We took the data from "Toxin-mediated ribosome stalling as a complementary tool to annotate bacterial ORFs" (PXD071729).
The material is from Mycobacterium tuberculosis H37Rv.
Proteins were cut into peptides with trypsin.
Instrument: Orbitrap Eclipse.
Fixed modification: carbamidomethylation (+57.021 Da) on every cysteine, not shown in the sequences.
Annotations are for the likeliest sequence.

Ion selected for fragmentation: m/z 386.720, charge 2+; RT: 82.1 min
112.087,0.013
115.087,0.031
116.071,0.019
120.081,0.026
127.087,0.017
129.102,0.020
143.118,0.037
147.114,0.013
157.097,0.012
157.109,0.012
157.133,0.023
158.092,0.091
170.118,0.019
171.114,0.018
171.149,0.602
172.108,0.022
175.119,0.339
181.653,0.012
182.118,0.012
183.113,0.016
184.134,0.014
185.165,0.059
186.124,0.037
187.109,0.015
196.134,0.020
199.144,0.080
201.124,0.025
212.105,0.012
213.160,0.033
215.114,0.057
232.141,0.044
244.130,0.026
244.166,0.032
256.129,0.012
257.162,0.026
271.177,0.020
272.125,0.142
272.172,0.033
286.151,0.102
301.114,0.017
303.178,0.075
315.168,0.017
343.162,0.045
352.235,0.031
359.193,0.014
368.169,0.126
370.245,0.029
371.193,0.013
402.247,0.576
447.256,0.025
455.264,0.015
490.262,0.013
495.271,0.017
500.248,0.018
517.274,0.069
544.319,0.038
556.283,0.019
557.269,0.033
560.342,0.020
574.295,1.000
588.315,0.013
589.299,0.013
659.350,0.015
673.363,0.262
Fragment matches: 175.119 -> y(1); 232.141 -> y(2); 303.178 -> y(3); 402.247 -> y(4); 517.274 -> y(5); 574.295 -> y(6); 673.363 -> y(7); 199.144 -> b(2); 371.193 -> b(4); 157.109 -> y(1)-H2O; 158.092 -> y(1)-NH3; 215.114 -> y(2)-NH3; 286.151 -> y(3)-NH3; 500.248 -> y(5)-NH3; 556.283 -> y(6)-H2O; 557.269 -> y(6)-NH3; 171.149 -> a(2); 129.102 -> int VG-CO; 143.118 -> int VA-CO; 157.097 -> int VG; 171.114 -> int VA; 272.125 -> int VGD; 343.162 -> int GDVA; 112.087 -> imm(R-NH3)
Candidate: VVGDVAGR
Probability: 0.99
Formula: C32H57N11O11; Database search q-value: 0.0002; Source protein: Ribose-phosphate pyrophosphokinase (prs, P9WKE3); Organism: Mycobacterium tuberculosis; Stretches of unproven order: none